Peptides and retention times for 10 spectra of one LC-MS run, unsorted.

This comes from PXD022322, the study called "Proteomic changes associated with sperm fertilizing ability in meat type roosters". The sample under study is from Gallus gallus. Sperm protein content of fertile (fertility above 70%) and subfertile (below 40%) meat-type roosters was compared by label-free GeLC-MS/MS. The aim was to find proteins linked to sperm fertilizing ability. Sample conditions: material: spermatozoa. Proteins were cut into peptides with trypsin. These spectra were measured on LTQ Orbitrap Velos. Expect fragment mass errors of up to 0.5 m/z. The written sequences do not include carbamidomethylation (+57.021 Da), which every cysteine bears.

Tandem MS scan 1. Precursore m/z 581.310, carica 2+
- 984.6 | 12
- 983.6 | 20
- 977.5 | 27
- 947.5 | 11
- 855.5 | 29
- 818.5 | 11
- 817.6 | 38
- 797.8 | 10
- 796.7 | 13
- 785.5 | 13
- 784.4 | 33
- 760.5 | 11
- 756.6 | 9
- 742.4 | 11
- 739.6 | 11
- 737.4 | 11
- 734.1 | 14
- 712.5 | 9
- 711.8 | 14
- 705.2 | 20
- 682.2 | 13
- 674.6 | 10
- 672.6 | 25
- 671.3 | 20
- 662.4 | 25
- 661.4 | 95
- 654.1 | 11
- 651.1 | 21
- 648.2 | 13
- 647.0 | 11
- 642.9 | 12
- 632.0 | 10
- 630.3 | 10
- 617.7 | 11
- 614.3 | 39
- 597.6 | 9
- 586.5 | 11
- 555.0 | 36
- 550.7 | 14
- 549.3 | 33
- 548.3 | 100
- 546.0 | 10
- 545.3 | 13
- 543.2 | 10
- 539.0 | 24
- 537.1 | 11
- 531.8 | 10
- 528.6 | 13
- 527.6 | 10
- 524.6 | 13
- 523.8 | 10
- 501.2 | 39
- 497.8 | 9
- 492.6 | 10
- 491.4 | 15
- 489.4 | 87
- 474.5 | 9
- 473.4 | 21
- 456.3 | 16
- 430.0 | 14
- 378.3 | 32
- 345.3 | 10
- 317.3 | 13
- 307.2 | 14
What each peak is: 307.2: y2 +KC, 378.3: y3 +A, 491.4: y4 +I, 548.3: y5 +G, 661.4: y6 +I, 760.5: y7 +V, 817.6: y8 +G, 977.5: y9 +C, 489.4: y9 2+, 345.3: b3 +LAC, 501.2: b5 +GV, 614.3: b6 +I, 671.3: b7 +G, 784.4: b8 +I, 855.5: b9 +A, 983.6: b10 +K, 317.3: a3, 549.3: y5 isotope, 662.4: y6 isotope, 785.5: b8 isotope, 818.5: y8 isotope, 984.6: b10 isotope
Sequences that fit:
#1 LACGVIGIAKC | 99%
RT: 48.4 min

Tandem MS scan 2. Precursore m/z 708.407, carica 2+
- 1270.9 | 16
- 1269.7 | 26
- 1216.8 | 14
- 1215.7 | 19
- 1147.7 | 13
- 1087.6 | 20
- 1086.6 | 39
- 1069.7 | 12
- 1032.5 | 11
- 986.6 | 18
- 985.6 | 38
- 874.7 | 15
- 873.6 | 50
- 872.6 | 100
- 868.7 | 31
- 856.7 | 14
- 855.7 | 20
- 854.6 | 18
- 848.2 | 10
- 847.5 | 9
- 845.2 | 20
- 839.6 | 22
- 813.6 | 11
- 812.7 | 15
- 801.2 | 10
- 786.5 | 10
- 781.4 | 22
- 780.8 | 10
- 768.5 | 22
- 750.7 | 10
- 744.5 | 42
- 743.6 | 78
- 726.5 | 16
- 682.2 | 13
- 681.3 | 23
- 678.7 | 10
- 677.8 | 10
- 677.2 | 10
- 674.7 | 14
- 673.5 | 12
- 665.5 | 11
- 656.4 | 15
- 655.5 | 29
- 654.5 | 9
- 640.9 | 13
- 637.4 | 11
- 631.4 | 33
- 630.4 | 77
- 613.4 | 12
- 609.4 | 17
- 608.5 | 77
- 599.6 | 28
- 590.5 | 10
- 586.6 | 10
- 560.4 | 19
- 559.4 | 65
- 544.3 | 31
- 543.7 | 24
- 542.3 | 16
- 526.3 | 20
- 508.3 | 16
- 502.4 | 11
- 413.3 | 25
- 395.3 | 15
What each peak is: 502.4: y4, 559.4: y5 +G, 630.4: y6 +A, 743.6: y7 +L, 872.6: y8 +E, 985.6: y9 +L, 1086.6: y10 +T, 1215.7: y11 +E, 608.5: y11 2+, 544.3: b5, 673.5: b6 +E, 786.5: b7 +L, 1269.7: b12, 542.3: y5-NH3, 613.4: y6-NH3, 1069.7: y10-NH3, 413.3: b4-H2O, 526.3: b5-H2O, 768.5: b7-H2O, 560.4: y5 isotope, 631.4: y6 isotope, 744.5: y7 isotope, 873.6: y8 isotope, 986.6: y9 isotope, 1087.6: y10 isotope, 1216.8: y11 isotope, 1270.9: b12 isotope
Sequences that fit:
#1 SLETLELAGNKLK | 99%
RT: 48.8 min

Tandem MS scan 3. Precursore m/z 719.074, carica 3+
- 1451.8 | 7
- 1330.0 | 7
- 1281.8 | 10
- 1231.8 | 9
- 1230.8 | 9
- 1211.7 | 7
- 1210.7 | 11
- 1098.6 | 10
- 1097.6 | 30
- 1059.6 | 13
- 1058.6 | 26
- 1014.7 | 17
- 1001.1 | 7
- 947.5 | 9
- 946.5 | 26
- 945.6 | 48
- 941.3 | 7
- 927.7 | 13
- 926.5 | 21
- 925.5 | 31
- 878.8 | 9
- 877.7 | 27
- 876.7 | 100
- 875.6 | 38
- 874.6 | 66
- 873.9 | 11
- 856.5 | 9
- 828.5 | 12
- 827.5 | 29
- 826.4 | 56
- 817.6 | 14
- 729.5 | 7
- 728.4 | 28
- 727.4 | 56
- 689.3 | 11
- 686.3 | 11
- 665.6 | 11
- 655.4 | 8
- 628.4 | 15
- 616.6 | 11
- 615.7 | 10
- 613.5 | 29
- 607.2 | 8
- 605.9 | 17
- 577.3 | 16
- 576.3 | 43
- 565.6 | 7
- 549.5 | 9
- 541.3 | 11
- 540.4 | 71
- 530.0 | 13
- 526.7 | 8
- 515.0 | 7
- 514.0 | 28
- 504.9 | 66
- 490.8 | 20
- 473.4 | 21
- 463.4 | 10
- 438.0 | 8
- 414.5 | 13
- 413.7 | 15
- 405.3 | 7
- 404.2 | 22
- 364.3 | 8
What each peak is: 404.2: y4, 576.3: y6 +GD, 817.6: y8 +LK, 874.6: y9 +G, 945.6: y10 +A, 473.4: y10 2+, 1058.6: y11 +L, 530.0: y11 2+, 565.6: y12 2+ +A, 1230.8: y13 +T, 615.7: y13 2+, 1330.0: y14 +V, 665.6: y14 2+, 628.4: b5, 727.4: b6 +V, 364.3: b6 2+, 826.4: b7 +V, 413.7: b7 2+, 925.5: b8 +V, 463.4: b8 2+, 514.0: b9 2+ +T, 1097.6: b10 +A, 549.5: b10 2+, 1210.7: b11 +L, 605.9: b11 2+, 1281.8: b12 +A, 1451.8: b14 +GL, 876.7: b17 2+ +KGD, 686.3: y7-H2O, 856.5: y9-H2O, 540.4: b10-H2O 2+, 405.3: y4 isotope, 577.3: y6 isotope, 728.4: b6 isotope, 827.5: b7 isotope, 875.6: y9 isotope, 926.5: b8 isotope, 946.5: y10 isotope, 1059.6: y11 isotope, 1098.6: b10 isotope, 1211.7: b11 isotope, 1231.8: y13 isotope
Sequences that fit:
#1 REVENVVVTALAGLKGDLSGK | 99%
RT: 76.1 min

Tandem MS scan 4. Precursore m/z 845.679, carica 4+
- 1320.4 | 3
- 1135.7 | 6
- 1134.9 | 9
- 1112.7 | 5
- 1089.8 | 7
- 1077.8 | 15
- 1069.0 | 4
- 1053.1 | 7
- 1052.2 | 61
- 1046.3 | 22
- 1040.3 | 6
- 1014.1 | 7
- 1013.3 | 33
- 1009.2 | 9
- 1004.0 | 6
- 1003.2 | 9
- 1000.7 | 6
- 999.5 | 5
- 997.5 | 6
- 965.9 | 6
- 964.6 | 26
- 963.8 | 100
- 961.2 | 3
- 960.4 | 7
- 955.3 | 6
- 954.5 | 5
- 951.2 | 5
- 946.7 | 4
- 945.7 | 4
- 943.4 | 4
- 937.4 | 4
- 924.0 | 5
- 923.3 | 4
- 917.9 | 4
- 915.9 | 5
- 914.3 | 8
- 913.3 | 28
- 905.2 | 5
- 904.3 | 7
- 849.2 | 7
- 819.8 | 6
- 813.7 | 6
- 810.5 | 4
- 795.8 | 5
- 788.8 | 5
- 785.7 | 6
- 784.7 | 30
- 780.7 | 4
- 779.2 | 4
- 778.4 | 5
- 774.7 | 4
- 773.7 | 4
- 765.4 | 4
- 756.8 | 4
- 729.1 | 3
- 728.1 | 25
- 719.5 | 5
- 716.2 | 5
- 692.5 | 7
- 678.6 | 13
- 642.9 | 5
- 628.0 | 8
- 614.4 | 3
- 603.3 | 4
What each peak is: 628.0: y10 2+, 784.7: y13 2+ +LAE, 913.3: y15 2+ +QE, 1013.3: y17 2+ +VT, 1077.8: y18 2+ +E, 1134.9: y19 2+ +N, 1009.2: y25 3+, 1052.2: y26 3+ +E, 999.5: b8, 1112.7: b9 +L, 678.6: b11 2+ +NE, 728.1: b12 2+ or y12 2+, 963.8: y16 2+ or b16 2+, 1003.2: y25-H2O 3+ or y25-NH3 3+
Sequences that fit:
#1 LLEEQKEELNEVTQELAESEHENTLLRR | 99%
RT: 73.4 min

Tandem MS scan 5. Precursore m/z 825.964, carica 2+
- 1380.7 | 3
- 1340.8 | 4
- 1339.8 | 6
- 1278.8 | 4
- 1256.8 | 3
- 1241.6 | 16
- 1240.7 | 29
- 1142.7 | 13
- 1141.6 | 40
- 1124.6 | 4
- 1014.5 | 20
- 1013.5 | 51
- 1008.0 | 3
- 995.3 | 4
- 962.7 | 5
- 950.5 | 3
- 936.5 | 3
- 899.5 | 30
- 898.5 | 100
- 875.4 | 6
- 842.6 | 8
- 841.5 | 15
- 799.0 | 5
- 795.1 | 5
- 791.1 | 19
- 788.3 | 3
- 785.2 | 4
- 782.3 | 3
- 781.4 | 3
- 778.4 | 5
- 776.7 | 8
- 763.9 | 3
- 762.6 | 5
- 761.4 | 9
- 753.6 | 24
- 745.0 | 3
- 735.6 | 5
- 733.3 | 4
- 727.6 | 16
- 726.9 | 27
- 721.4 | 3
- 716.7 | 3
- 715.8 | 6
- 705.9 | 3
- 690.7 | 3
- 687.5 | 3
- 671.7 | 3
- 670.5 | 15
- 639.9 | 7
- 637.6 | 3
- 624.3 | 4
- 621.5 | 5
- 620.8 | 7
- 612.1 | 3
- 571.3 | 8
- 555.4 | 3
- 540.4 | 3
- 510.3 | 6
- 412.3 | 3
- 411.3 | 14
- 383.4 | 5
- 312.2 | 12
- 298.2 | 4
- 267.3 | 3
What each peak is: 540.4: y4, 687.5: y5 +F, 841.5: y7 +PG, 898.5: y8 +G, 1013.5: y9 +D, 1141.6: y10 +K, 571.3: y10 2+, 1240.7: y11 +V, 620.8: y11 2+, 1339.8: y12 +V, 670.5: y12 2+, 726.9: y13 2+ +I, 776.7: y14 2+ +V, 312.2: b3 +VVI, 411.3: b4 +V, 510.3: b5 +V, 753.6: b7 +KD, 1124.6: y10-NH3, 621.5: b6-NH3, 735.6: b7-H2O, 1256.8: b12-H2O, 383.4: a4, 412.3: b4 isotope, 842.6: y7 isotope, 899.5: y8 isotope, 1014.5: y9 isotope, 1142.7: y10 isotope, 1241.6: y11 isotope, 1340.8: y12 isotope
Sequences that fit:
#1 VVIVVKDGPGFYTTR | 99%
RT: 50.4 min

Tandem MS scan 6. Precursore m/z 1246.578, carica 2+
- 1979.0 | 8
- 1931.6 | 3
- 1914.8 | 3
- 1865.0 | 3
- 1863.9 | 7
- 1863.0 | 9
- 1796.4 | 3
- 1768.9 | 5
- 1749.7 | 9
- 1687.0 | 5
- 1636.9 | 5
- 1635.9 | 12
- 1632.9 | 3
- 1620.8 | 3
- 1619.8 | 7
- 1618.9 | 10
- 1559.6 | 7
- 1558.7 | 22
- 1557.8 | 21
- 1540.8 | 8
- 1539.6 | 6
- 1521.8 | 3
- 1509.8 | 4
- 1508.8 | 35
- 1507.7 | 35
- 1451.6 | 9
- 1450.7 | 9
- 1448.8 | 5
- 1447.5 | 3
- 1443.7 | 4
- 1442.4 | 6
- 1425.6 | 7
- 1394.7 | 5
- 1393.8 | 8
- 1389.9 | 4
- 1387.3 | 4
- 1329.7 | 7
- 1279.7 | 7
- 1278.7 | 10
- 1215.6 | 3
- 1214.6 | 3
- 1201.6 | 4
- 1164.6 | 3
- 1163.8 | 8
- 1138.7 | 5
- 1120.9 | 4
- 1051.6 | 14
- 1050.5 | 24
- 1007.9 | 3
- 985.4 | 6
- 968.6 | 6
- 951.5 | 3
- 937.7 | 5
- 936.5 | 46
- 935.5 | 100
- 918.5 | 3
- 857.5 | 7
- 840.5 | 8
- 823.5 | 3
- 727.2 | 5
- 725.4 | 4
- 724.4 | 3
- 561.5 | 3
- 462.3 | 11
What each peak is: 462.3: y4, 561.5: y5 +V, 724.4: y6 +Y, 935.5: y8 +PN, 1050.5: y9 +D, 1163.8: y10 +L, 1278.7: y11 +D, 1393.8: y12 +D, 1450.7: y13 +G, 1507.7: y14 +G, 1635.9: y15 +Q, 1863.0: y17 +NL, 1138.7: y21 2+, 857.5: b8, 985.4: b9 +Q, 1214.6: b12 +GGD, 1329.7: b13 +D, 1557.8: b15 +LD, 1768.9: b17 +PN, 918.5: y8-NH3, 1618.9: y15-NH3, 727.2: b7-NH3, 840.5: b8-NH3, 968.6: b9-NH3, 1425.6: b14-NH3, 1539.6: b15-H2O, 1540.8: b15-NH3, 1914.8: b18-NH3, 936.5: y8 isotope, 1051.6: y9 isotope, 1164.6: y10 isotope, 1279.7: y11 isotope, 1394.7: y12 isotope, 1451.6: y13 isotope, 1508.8: y14 isotope, 1558.7: b15 isotope, 1619.8: y15-NH3 isotope, 1863.9: y17 isotope
Sequences that fit:
#1 TDLNADNLQGGDDLDPNYVLSSR | 99%
RT: 71.4 min

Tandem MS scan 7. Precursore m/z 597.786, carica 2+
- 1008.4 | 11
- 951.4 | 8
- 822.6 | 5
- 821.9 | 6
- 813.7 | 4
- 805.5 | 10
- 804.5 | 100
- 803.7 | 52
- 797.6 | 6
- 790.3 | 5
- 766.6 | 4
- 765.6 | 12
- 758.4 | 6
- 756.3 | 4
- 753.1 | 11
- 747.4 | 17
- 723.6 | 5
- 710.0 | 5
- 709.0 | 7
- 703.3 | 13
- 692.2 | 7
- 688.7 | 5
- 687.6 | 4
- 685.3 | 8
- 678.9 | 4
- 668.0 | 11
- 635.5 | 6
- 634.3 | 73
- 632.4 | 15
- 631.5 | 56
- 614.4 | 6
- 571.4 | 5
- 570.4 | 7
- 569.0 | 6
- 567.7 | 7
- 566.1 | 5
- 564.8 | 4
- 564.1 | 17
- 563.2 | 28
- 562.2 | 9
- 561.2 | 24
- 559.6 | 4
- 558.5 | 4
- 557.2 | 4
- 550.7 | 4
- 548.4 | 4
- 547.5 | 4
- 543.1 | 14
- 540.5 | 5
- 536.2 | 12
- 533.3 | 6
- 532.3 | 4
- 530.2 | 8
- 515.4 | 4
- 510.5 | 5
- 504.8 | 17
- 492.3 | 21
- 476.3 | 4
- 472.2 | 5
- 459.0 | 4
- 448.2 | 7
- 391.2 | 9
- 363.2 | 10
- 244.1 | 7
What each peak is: 492.3: y4, 563.2: y5 +A, 634.3: y6 +A, 747.4: y7 +I, 804.5: y8 +G, 951.4: y9 +F, 476.3: y9 2+, 1008.4: y10 +G, 504.8: y10 2+, 244.1: b3 +DAG, 391.2: b4 +F, 448.2: b5 +G, 561.2: b6 +I, 703.3: b8 +AA, 614.4: b7-H2O, 685.3: b8-H2O, 363.2: a4, 533.3: a6, 562.2: b6 isotope, 635.5: y6 isotope, 805.5: y8 isotope
Sequences that fit:
#1 DAGFGIAASEEK | 99%
RT: 43.3 min

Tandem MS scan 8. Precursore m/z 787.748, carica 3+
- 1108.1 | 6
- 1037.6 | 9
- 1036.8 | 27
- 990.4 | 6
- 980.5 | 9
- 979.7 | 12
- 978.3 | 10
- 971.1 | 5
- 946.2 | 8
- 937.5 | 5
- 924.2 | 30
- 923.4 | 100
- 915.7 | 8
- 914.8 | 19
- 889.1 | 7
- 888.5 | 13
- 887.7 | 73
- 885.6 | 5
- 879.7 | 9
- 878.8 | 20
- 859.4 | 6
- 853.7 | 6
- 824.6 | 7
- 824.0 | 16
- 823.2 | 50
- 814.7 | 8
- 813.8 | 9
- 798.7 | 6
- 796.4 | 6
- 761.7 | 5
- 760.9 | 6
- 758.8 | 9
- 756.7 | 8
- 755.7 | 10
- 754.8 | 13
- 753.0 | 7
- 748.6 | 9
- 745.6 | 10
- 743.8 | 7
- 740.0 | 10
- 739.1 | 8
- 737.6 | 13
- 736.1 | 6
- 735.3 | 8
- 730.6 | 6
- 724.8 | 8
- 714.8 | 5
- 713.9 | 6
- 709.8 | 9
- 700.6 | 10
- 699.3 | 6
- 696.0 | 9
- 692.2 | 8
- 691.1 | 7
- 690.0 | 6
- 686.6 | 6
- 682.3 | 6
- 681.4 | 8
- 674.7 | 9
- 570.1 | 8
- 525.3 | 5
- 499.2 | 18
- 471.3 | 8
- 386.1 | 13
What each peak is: 686.6: y6, 471.3: y8 2+ +VR, 674.7: y12 2+, 823.2: y15 2+ +VPT, 887.7: y16 2+ +E, 923.4: y17 2+ +A, 979.7: y18 2+ +L, 1036.8: y19 2+ +N, 386.1: b3-H2O, 499.2: b4-H2O, 699.3: b6-H2O, 570.1: b5-H2O or y10 2+
Sequences that fit:
#1 ECNLAEVPTHAVVVRPEKANK | 99%
RT: 34.1 min

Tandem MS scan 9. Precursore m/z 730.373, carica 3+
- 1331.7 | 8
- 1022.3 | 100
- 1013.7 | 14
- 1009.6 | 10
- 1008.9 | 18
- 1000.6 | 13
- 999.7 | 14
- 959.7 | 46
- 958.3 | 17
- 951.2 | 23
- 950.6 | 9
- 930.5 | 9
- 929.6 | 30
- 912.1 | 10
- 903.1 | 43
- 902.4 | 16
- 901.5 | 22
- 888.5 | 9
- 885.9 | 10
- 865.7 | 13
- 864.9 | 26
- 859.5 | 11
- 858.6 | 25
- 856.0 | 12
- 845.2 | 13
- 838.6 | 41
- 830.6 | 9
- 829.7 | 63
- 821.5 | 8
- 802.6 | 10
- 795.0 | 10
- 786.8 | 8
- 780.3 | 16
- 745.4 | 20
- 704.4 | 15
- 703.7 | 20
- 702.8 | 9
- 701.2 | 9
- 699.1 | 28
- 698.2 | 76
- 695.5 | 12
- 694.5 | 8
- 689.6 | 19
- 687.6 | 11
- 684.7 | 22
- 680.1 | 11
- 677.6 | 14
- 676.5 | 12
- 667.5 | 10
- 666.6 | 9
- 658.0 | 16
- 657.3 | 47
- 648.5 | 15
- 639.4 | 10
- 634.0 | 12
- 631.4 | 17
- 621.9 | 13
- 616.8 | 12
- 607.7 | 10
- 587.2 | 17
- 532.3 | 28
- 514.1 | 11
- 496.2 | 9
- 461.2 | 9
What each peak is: 461.2: y4, 532.3: y5 +A, 631.4: y6 +V, 745.4: y7 +N, 858.6: y8 +I, 795.0: y15 2+, 838.6: y16 2+ +S, 903.1: y17 2+ +E, 959.7: y18 2+ +L, 888.5: b9, 587.2: b11 2+ +RE, 1331.7: b13 +SA, 666.6: b13 2+, 829.7: b16 2+ +INV, 864.9: b17 2+ +A, 958.3: b19 2+ +EG, 1022.3: b20 2+ +Q, 621.9: b12-H2O 2+, 657.3: b13-H2O 2+, 856.0: b17-H2O 2+, 929.6: y9 or b18 2+, 859.5: y8 isotope
Sequences that fit:
#1 ATVLESEGTRESAINVAEGQK | 99%
RT: 41.8 min

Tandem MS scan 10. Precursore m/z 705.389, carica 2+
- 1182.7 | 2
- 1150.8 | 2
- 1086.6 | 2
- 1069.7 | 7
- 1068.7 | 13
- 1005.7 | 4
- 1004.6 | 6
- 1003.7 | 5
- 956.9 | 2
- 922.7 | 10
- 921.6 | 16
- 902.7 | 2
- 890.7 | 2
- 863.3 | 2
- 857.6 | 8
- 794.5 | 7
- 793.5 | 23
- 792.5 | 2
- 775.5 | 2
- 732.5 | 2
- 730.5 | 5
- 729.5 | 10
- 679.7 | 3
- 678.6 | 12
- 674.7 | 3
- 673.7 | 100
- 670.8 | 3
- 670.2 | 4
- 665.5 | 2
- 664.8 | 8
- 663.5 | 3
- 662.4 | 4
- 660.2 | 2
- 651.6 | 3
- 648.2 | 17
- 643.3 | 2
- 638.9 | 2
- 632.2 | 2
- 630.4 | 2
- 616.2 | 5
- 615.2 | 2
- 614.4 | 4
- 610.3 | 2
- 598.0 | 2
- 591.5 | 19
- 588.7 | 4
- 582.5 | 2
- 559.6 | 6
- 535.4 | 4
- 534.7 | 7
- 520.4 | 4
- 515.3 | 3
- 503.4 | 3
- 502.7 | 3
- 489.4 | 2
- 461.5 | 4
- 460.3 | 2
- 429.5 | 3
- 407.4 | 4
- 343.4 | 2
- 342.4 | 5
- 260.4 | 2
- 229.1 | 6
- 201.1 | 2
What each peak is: 260.4: y2 +LK, 407.4: y3 +M(+15.99), 520.4: y4 +I, 591.5: y5 +A, 678.6: y6 +S, 793.5: y7 +D, 921.6: y8 +K, 1068.7: y9 +F, 648.2: y11 2+ +LL, 229.1: b2 +DL, 342.4: b3 +L, 489.4: b4 +F, 732.5: b6 +KD, 890.7: b8 +SA, 1003.7: b9 +I, 1150.8: b10 +M(+15.99), 503.4: y4-NH3, 775.5: y7-H2O, 201.1: a2, 679.7: y6 isotope, 794.5: y7 isotope, 922.7: y8 isotope, 1069.7: y9 isotope
Sequences that fit:
#1 DLLFKDSAIM(+15.99)LK | 99%
RT: 64.3 min